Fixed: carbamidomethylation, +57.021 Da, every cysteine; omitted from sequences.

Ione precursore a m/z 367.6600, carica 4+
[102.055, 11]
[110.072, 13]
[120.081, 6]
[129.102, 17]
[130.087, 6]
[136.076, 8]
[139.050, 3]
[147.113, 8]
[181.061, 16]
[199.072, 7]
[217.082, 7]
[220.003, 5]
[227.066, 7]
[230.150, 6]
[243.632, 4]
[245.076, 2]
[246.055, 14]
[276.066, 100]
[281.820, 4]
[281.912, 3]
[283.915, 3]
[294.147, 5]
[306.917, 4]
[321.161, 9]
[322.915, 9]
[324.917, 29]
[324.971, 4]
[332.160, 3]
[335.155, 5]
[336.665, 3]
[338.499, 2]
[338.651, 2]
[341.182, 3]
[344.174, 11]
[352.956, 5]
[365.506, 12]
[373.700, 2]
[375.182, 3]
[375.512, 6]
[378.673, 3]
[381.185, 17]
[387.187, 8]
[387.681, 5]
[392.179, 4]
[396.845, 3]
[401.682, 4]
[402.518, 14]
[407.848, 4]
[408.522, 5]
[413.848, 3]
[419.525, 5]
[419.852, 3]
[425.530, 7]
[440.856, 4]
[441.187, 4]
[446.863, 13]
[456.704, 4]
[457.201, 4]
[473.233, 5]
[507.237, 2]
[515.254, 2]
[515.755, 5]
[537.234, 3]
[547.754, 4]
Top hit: EDETRYHNEM[Oxidation]K (prob. 0.99)
Elemental formula: C59H90N18O24S
Cleavages seen: 6 of 10
Organism: Homo sapiens
Neutral mass: 1466.611 Da
Annotated peaks: 147.113 [y1] | 294.147 [y2] | 537.234 [y4] | 547.754 [y8 2+] | 365.506 [y8 3+] | 408.522 [y9 3+] | 446.863 [y10 3+] | 245.076 [b2] | 129.102 [y1-H2O] | 130.087 [y1-NH3] | 230.150 [y2-CH4SO] | 473.233 [y4-CH4SO] | 515.755 [y8-CH4SO 2+] | 227.066 [b2-H2O] | 102.055 [a1] | 217.082 [a2] | 110.072 [imm. H] | 136.076 [imm. Y]

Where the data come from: The sample was obtained from Homo sapiens. For digestion, trypsin was used. The data were collected using HCD fragmentation.